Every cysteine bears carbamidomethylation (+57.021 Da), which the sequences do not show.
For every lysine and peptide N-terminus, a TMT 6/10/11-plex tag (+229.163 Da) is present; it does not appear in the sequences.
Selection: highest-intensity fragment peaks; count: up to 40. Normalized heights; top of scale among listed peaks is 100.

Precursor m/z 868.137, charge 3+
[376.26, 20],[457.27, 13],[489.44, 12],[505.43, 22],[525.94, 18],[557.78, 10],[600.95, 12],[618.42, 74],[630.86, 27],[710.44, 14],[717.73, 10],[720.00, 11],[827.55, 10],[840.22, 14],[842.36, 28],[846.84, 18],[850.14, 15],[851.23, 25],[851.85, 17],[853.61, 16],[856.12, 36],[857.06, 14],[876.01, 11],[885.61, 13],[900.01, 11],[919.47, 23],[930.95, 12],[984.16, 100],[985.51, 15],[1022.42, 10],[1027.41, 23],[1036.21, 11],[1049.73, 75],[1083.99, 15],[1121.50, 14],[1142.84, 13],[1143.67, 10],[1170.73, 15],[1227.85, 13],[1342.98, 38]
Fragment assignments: 376.26 is y1 | 505.43 is y2 | 618.42 is y3 | 919.47 is y6 | 630.86 is y9++ | 985.51 is b7 | 1227.85 is b9 | 1342.98 is b10 | 842.36 is b13++ | 900.01 is b14++ | 1049.73 is b17++ | 984.16 is b16-H2O++
Proposed peptide: LIEDVGEELDPMLDSVLEK
Conf.: confident
Modified residues: only the fixed ones
Elemental formula: C109[13C]8H194N22[15N]2O39S
Matched intensity: 52%
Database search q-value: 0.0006
Species: Paratrimastix pyriformis
Neutral mass: 2601.389 Da
Order not fixed by the main ion series: L1-E7, E8-L9, P11-L13, S15-V16

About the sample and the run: The material is from Paratrimastix pyriformis. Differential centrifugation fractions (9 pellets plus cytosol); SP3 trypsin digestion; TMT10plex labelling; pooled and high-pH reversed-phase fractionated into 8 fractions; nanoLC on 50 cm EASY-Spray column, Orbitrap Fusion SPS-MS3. The peptides result from digestion with trypsin. Mass spectrometer: Orbitrap Fusion. Fragmentation method: CID. The fragment scans are low resolution (about ±0.5 m/z).